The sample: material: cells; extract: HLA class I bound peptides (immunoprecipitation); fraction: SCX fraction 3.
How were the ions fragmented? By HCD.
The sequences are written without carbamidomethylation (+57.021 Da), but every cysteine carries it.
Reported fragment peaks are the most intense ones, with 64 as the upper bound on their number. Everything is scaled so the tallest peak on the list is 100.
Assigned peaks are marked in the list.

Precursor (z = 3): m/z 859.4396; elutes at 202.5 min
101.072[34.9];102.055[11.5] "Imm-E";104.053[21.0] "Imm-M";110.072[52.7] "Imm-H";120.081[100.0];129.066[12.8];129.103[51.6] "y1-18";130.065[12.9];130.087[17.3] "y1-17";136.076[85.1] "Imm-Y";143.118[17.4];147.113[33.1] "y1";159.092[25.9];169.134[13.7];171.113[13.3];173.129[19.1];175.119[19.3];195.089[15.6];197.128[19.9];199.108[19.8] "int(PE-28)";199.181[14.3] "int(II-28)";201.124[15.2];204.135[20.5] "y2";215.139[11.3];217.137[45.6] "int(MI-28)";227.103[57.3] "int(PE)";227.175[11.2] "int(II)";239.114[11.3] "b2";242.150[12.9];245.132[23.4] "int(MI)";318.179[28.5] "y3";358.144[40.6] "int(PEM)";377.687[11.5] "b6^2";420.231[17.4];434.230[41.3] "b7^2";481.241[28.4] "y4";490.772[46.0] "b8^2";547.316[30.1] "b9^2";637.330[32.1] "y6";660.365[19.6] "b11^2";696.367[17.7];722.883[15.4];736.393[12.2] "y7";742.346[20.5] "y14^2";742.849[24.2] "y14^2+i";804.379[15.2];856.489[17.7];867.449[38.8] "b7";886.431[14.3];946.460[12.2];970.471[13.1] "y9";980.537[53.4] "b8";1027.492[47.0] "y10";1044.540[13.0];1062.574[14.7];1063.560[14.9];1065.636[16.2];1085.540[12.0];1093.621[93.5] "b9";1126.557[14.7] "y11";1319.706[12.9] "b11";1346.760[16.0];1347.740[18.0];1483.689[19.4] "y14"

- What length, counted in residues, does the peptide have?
  Its length is 23 residues.

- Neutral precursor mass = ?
  Neutral mass: 2575.297 Da; formula: (m/z − 1.00728) × 3.

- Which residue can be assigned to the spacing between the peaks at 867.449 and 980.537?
  The observed gap, 113.088, agrees with the residue mass of leucine or isoleucine (L/I), 113.084.

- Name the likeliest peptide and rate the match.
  {"THLRDMIILPEMVGSM(ox)VGVYNGK": 0.99}

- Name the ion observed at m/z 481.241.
  m/z 481.241 represents y4, namely the last 4 residues (YNGK), charge 1+.

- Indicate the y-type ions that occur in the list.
  y1, y2, y3, y4, y6, y7, y9, y10, y11 and y14.